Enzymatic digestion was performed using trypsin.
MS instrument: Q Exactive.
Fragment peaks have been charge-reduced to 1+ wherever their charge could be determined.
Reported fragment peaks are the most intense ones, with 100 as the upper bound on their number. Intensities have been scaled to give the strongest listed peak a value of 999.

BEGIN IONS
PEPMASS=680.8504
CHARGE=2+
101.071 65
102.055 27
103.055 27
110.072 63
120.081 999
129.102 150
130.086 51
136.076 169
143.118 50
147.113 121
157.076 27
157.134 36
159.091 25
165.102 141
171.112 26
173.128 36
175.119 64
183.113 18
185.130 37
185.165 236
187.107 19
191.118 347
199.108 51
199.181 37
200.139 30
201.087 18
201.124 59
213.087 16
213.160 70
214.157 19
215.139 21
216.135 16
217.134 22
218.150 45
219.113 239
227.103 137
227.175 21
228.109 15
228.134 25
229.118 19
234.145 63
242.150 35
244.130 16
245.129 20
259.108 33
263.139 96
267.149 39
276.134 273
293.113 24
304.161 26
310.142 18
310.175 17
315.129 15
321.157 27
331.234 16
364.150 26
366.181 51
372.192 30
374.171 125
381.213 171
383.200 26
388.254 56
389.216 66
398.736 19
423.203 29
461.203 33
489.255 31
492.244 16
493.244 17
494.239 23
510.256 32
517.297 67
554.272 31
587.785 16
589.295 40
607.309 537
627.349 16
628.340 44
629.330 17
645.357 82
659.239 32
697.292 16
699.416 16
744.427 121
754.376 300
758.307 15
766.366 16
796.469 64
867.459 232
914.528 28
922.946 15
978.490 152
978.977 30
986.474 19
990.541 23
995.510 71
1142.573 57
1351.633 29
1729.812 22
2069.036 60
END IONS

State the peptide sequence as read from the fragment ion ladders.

The precursor at m/z 680.8504 with charge 2+ has a neutral mass of 1359.686 Da.

We read the y series from the C-terminus, starting from water plus a proton (19.018):
y1 147.113: +128.095 = K
y2 234.145: +87.032 = S
y3 381.213: +147.068 = F
y4 510.256: +129.043 = E
y5 607.309: +97.053 = P
y6 754.376: +147.067 = F
y7 867.459: +113.083 = L/I
y8 995.510: +128.051 = Q
MH+ exceeds the last y ion by 365.18, corresponding to an unread stretch

The b series is read from the N-terminus and starts from a proton (1.007):
b2 219.113: +218.106 = maybe A + F; order not shown
b3 366.181: +147.068 = F
b4 494.239: +128.058 = Q

Together the steps give {218.106}FQLFPEFSK, with each open stretch written as its mass. L stands for leucine or isoleucine, which have the same mass.

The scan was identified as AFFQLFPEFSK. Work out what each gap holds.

The gap of 218.106 is AF, calculated 218.106.
Whole peptide: calculated 1359.686 Da, measured 1359.686.

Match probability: 0.99
Fragment assignments:
101.071,Imm-Q
102.055,Imm-E
120.081,Imm-F
129.102,y1-H2O
130.086,y1-NH3
147.113,y1
191.118,a2
199.108,internal-PE-CO
214.157,internal-QL-CO
216.135,y2-H2O
217.134,internal-FP-CO
219.113,b2
227.103,internal-PE
234.145,y2
242.150,internal-QL
245.129,internal-FP
276.134,internal-FQ
304.161,y5^2+
364.150,internal-EFS
366.181,b3
374.171,internal-FPE
381.213,y3
389.216,internal-FQL
423.203,internal-FFQ
461.203,internal-PEFS
489.255,y8-H2O^2+
492.244,y4-H2O
494.239,b4
510.256,y4
589.295,y5-H2O
607.309,y5
754.376,y6
867.459,y7
978.490,y8-NH3
995.510,y8